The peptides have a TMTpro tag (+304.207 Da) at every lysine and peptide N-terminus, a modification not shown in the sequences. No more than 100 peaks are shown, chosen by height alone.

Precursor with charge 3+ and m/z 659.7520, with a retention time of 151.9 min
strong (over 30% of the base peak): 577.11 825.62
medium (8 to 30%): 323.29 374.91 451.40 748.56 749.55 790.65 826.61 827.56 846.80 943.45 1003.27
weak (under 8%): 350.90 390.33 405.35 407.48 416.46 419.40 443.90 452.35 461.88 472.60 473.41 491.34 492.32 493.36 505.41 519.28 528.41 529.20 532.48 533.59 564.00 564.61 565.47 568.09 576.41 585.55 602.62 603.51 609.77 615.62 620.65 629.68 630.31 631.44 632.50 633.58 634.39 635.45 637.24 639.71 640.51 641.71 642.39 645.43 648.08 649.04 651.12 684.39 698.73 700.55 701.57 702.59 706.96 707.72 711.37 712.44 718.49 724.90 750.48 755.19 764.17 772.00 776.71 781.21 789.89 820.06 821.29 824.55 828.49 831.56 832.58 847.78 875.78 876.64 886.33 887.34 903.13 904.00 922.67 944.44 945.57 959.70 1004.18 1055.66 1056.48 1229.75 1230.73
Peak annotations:
y_8²⁺ 577.11
b_4 825.62
b_4 M+1 826.61
y_4²⁺ 374.91
y_1 451.40
y_4 748.56
y_2 564.61
b_8 1229.75
y_7²⁺ 528.41
b_8 M+1 1230.73
b_3 712.44
y_2 M+1 565.47
Sequence: FFLLPPPLPSLK
Certainty: 0.99
Modifications: only the fixed ones
Theoretical neutral mass: 1976.2360 Da
Share of listed intensity explained: 43%
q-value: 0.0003
Protein: Protein SERAC1 (SERAC1, Q96JX3)
Order not shown by the fragments: F1-L3, P6-L8, P9-S10

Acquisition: Organism of origin: Homo sapiens. Recorded for this sample: strain: HEK293T; material: cultured cells; extract: AHA-labelled newly synthesized proteins, streptavidin enrichment. Digested with trypsin. How were the spectra acquired? On Orbitrap Fusion Lumos, using CID. Fragment masses are of low resolution, good to about 0.5 m/z.